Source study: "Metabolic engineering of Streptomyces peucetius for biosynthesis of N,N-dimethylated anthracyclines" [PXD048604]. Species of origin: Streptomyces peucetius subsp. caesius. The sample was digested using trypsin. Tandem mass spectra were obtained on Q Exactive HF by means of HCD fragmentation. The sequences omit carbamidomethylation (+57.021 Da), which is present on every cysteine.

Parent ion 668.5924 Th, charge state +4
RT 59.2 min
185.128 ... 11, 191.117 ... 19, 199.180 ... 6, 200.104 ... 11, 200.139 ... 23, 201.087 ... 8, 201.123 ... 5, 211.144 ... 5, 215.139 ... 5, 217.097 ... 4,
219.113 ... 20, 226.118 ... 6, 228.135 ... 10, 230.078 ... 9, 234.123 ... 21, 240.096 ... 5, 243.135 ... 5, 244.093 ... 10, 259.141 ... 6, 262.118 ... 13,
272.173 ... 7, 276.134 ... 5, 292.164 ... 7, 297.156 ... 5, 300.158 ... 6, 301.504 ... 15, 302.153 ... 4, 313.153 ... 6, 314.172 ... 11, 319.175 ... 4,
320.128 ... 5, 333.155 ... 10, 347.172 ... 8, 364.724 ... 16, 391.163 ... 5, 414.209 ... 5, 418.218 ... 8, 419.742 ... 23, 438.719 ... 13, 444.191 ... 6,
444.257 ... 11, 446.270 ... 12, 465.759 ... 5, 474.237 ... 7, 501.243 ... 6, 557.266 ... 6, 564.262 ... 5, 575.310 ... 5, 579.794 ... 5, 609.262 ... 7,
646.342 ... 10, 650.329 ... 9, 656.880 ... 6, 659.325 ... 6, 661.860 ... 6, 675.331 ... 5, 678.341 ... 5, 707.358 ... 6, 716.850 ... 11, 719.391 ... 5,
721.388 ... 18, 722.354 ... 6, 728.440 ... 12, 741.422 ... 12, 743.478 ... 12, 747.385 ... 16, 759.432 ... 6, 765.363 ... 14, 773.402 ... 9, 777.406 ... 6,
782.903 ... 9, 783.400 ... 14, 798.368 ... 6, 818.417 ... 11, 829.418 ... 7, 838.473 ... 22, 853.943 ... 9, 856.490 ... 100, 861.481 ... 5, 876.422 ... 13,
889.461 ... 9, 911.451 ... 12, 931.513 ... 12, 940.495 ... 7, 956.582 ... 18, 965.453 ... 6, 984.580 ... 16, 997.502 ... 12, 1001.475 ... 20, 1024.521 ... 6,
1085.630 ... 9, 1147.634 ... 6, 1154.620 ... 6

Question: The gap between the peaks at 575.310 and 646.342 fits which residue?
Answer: They sit 71.032 apart, and that matches alanine (A) (residue mass 71.037).

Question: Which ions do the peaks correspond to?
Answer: a2+ at 191.117, internal AGA at 200.104, b2+ at 219.113, internal AGD at 244.093, y2-NH3+ at 259.141, b3+ at 276.134, internal LAE at 314.172, a4+ at 319.175, b4+ at 347.172, internal GAFD at 391.163, y8-H2O++ at 419.742, y4+ at 446.270, y5+ at 575.310, b6+ at 609.262, y6+ at 646.342, b7+ at 722.354, y7-H2O+ at 741.422, y14++ at 747.385, y7+ at 759.432, y15++ at 782.903, y15++ iso1 at 783.400, y16++ at 818.417, y8-H2O+ at 838.473, y17++ at 853.943, y8+ at 856.490, b9-H2O+ at 876.422, y18++ at 889.461, y9+ at 984.580, y10+ at 1147.634

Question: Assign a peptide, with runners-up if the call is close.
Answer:
* FAGAFDLATAAAAGDSSYKPLAEAVTR [0.99]